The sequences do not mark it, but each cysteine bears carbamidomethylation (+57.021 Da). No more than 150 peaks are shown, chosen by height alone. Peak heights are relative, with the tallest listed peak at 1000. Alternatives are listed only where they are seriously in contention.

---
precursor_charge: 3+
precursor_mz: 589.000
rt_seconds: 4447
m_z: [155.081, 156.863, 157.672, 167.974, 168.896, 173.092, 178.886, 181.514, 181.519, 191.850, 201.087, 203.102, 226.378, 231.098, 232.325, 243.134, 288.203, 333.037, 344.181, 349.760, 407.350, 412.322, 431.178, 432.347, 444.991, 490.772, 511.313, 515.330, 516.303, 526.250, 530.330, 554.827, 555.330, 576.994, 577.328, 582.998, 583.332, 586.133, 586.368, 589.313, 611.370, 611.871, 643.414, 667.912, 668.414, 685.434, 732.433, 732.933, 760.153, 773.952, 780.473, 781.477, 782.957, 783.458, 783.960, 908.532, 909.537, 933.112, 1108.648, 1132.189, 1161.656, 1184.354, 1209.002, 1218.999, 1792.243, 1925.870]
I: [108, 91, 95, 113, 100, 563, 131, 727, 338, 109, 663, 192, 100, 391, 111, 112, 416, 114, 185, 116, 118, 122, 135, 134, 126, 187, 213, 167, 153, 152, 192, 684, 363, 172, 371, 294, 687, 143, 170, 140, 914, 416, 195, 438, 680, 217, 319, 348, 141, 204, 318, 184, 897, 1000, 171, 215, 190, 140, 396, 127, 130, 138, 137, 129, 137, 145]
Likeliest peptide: AETEILSLQHLLELR
How sure: confident
Modified residues: none | Elemental formula: C78H133N21O25 | Cleavages seen: 11 of 14 | From protein: Dynein regulatory complex protein 12 (CHLRE_03g156300v5, A0A2K3DW17) | Species: Chlamydomonas reinhardtii
Peak assignments: 288.203 is y2, 530.330 is y4, 643.414 is y5, 780.473 is y6, 908.532 is y7, 511.313 is y8^2+, 1108.648 is y9, 554.827 is y9^2+, 611.370 is y10^2+, 667.912 is y11^2+, 732.433 is y12^2+, 782.957 is y13^2+, 201.087 is b2, 431.178 is b4, 773.952 is y13-H2O^2+, 526.250 is b5-H2O, 173.092 is a2, 582.998 is prec-H2O^3+, 203.102 is internal ET-CO, 231.098 is internal ET, 243.134 is internal EI, 344.181 is internal TEI, 555.330 is y9^2+ iso1, 611.871 is y10^2+ iso1, 668.414 is y11^2+ iso1, 732.933 is y12^2+ iso1, 781.477 is y6 iso1, 783.458 is y13^2+ iso1, 783.960 is y13^2+ iso2, 909.537 is y7 iso1

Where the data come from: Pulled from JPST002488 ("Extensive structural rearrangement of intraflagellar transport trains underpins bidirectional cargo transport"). Source species: Chlamydomonas reinhardtii. Conditions of this sample: strain: CC-4422 (dhc1b-3, mt+); genotype: dhc1b-3 temperature-sensitive dynein-2 heavy chain mutant; material: cilia; treatment: 34 °C for 10 hours, in situ DSSO cross-linking; medium: Tris-acetate-phosphate (TAP); extract: DSSO cross-linked peptides, size exclusion chromatography fraction; fraction: SEC C4. The digest was prepared with trypsin. The peptides were measured on Orbitrap Eclipse.